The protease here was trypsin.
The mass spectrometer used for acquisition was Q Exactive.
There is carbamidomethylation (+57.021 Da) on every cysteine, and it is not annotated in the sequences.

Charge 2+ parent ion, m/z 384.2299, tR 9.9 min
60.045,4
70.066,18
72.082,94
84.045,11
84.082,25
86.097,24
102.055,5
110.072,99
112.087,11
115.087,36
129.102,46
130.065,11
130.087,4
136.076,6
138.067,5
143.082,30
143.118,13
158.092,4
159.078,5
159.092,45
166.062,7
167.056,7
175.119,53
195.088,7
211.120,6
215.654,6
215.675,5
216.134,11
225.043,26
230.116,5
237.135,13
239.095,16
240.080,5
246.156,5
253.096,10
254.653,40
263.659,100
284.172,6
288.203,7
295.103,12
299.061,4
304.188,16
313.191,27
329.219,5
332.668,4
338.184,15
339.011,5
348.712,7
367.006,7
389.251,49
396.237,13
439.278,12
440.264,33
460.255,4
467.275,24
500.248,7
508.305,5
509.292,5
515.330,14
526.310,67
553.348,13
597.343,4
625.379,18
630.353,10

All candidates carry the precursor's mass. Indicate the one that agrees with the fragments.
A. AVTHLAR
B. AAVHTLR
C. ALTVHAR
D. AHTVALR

Option B. Ion types: b and y; matched: 4 for A, 9 for B, 3 for C and 3 for D.

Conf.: 99%
Fragment ions: {"y4^2": 263.659, "H immonium": 110.072, "V immonium": 72.082, "y4": 526.310, "y1": 175.119, "y3": 389.251, "y4-H2O^2": 254.653, "a2": 115.087, "b2": 143.082, "y5^2": 313.191, "L/I immonium": 86.097, "y5": 625.379, "y5-H2O^2": 304.188, "int VHT": 338.184, "int VH": 237.135, "R-NH3 immonium": 112.087, "y6^2": 348.712, "y2": 288.203, "y1-NH3": 158.092}